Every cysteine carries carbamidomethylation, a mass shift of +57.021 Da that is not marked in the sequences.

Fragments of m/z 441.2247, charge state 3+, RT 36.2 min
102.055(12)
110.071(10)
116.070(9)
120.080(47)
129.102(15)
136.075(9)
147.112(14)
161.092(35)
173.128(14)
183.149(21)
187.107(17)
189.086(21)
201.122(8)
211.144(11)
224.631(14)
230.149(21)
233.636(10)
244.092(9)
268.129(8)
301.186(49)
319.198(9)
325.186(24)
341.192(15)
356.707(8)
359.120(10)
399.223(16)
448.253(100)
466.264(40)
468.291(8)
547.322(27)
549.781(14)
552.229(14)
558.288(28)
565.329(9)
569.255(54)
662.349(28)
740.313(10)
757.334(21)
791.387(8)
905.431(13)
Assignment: TSPLNEDVFATK
ID confidence: 0.99
Theoretical neutral mass: 1320.6561 Da
Precursor error: -2.9 ppm
Bonds covered: 6 of 11
Observed mass: 1320.652 Da
Marked peaks:
102.055(12) (imm E)
110.071(10) (unassigned)
116.070(9) (y2-NH3 2+)
120.080(47) (imm F)
129.102(15) (y1-H2O)
136.075(9) (unassigned)
147.112(14) (y1)
161.092(35) (a2)
173.128(14) (unassigned)
183.149(21) (internal-PL-CO)
187.107(17) (unassigned)
189.086(21) (b2)
201.122(8) (unassigned)
211.144(11) (internal-PL)
224.631(14) (y4-H2O 2+)
230.149(21) (y2-H2O)
233.636(10) (y4 2+)
244.092(9) (internal-NE)
268.129(8) (b3-H2O)
301.186(49) (y3-H2O)
319.198(9) (y3)
325.186(24) (internal-PLN)
341.192(15) (unassigned)
356.707(8) (unassigned)
359.120(10) (internal-NED)
399.223(16) (b4)
448.253(100) (y4-H2O)
466.264(40) (y4)
468.291(8) (unassigned)
547.322(27) (y5-H2O)
549.781(14) (unassigned)
552.229(14) (unassigned)
558.288(28) (y10-H2O 2+)
565.329(9) (y5)
569.255(54) (internal-PLNED)
662.349(28) (y6-H2O)
740.313(10) (b7-NH3)
757.334(21) (b7)
791.387(8) (y7-H2O)
905.431(13) (y8-H2O)

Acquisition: The sample: run type: standard. The data were collected using HCD fragmentation. The peptides are synthetic standards.